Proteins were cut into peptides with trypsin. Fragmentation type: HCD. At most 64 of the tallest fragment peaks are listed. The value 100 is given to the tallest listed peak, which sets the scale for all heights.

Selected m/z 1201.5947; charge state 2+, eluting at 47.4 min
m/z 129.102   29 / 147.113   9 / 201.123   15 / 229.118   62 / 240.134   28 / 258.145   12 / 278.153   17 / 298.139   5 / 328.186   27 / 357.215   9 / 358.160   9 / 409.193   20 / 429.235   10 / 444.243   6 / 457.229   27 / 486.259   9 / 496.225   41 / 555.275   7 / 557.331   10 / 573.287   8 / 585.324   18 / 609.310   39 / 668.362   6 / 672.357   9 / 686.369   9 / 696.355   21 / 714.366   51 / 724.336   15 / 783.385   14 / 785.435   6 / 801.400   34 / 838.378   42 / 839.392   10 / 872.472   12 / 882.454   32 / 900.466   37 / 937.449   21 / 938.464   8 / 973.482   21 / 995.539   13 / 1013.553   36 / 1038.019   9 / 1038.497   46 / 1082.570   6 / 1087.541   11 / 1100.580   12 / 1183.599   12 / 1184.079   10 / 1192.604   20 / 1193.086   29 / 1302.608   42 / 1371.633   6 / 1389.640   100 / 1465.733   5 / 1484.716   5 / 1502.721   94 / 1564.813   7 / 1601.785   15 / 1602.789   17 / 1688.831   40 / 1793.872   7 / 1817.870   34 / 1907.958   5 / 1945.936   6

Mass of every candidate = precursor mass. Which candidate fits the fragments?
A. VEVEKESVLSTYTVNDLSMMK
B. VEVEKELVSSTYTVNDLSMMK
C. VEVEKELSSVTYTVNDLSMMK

Answer: A

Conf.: near certain, 99%
Peak identities:
129.102: y1-H2O+
147.113: y1+
201.123: a2+
229.118: b2+
240.134: EK-H2O internal
258.145: EK internal
278.153: y2+
328.186: b3+
357.215: VEK internal
358.160: EVE internal
409.193: y3+
429.235: a4+
444.243: KESV internal
457.229: b4+
486.259: EVEK internal
496.225: y4+
557.331: a5+
585.324: b5+
609.310: y5+
686.369: a6+
696.355: b6-H2O+
714.366: b6+
724.336: y6+
783.385: b7-H2O+
801.400: b7+
838.378: y7+
872.472: a8+
882.454: b8-H2O+
900.466: b8+
937.449: y8+
973.482: y17++
995.539: b9-H2O+
1013.553: b9+
1038.497: y9+
1082.570: b10-H2O+
1087.541: y19++
1100.580: b10+
1193.086: p-NH3++
1302.608: y11+
1371.633: y12-H2O+
1389.640: y12+
1465.733: b13+
1484.716: y13-H2O+
1502.721: y13+
1564.813: b14+
1601.785: y14+
1602.789: y14+ iso1
1688.831: y15+
1793.872: b16+
1817.870: y16+